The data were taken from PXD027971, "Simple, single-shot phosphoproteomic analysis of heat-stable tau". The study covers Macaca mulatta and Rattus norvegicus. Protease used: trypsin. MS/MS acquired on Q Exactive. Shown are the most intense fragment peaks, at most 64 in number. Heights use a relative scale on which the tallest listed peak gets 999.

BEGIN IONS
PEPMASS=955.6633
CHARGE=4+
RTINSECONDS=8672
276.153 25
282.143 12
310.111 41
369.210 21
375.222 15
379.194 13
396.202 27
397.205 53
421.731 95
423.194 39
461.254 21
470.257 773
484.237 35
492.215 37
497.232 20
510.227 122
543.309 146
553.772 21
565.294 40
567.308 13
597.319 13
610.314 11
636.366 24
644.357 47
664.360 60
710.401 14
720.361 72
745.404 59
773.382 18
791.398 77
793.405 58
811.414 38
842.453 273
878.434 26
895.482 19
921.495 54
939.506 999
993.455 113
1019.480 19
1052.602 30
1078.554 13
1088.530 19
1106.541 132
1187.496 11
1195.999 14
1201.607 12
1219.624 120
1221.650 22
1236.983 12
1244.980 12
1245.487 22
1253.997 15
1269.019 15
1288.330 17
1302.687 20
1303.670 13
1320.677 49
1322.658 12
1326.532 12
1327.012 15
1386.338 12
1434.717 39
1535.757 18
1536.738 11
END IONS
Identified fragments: 939.506 y9 | 470.257 y9 2+ | 842.453 y8 | 543.309 y5 | 1106.541 b11 | 510.227 b5 | 1219.624 b12 | 993.455 b10 | 421.731 y8 2+ | 791.398 b8 | 720.361 b7 | 745.404 y7 | 921.495 y9-H2O | 397.205 internal-PPTT | 1320.677 b13 | 644.357 y6 | 310.111 b3 | 565.294 internal-PPTTPA | 1434.717 b14 | 423.194 b4 | 492.215 b5-H2O | 484.237 internal-PLASD | 1052.602 y10 | 396.202 b8 2+ | 878.434 b9 | 276.153 y2 | 461.254 y9-H2O 2+ | 369.210 internal-SPLA | 553.772 b11 2+ | 497.232 b10 2+ | 1088.530 b11-H2O | 1535.757 b15 | 773.382 b8-H2O | 1253.997 b24-H3PO4 2+ | 375.222 y3 | 567.308 internal-PTTPAV | 597.319 internal-PLASDI | 1201.607 b12-H2O | 610.314 b12 2+
Proposed peptide: GHDLSPLASDILTNTS(+79.97)GS(+79.97)M(+15.99)DEGDDYLPPTTPAVEK
Estimated probability: 60%
Competing matches: GHDLSPLASDILTNTS(+79.97)GSM(+15.99)DEGDDY(+79.97)LPPTTPAVEK (15%); GHDLSPLASDILTNTSGS(+79.97)M(+15.99)DEGDDY(+79.97)LPPTTPAVEK (10%)
Protein match: Microtubule-associated protein 2 (Map2, P15146); Protein positions: 724-758; Observed mass: 3818.624 Da